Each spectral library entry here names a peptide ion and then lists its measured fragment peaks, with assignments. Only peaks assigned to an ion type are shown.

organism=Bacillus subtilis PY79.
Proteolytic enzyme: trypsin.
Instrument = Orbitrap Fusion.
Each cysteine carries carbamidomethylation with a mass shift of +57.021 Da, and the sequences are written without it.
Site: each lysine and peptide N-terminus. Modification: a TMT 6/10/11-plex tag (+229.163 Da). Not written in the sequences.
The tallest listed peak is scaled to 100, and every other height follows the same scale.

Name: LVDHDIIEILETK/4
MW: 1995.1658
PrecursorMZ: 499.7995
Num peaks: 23
102.055 2 immonium E
110.071 2 immonium H
230.171 3 intact tag
243.134 2 internal IE
376.277 11 y1+
459.314 1 y2-H2O+
477.325 16 y2+
557.351 6 b3+
588.357 8 y3-H2O+
606.368 11 y3+
666.415 1 a4+
694.410 8 b4+
701.442 2 y4-H2O+
719.453 1 y4+
791.427 3 b5-H2O+
809.438 100 b5+
894.530 17 a6+
904.512 1 b6-H2O+
922.523 42 b6+
1007.611 5 a7+
1035.607 11 b7+
1136.654 2 a8+
1164.650 20 b8+
Conf.: confident, 99%

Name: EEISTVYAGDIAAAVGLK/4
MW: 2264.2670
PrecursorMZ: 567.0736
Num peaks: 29
136.076 34 immonium Y
201.124 5 internal IS
207.113 4 internal YA-CO
230.171 22 intact tag
235.108 6 internal YA
244.094 7 internal AGD
357.178 4 internal AGDI
359.214 5 b1+
376.277 62 y1+
407.158 15 internal YAGD
488.257 29 b2+
489.362 24 y2+
546.383 100 y3+
601.342 21 b3+
645.452 23 y4+
670.364 22 b4-H2O+
688.374 19 b4+
716.489 17 y5+
761.427 8 a5+
771.412 58 b5-H2O+
787.527 13 y6+
789.422 49 b5+
858.565 12 y7+
860.496 5 a6+
870.480 26 b6-H2O+
888.491 54 b6+
1051.554 20 b7+
1122.590 8 b8+
1294.640 20 b10+
Conf.: confident, 99%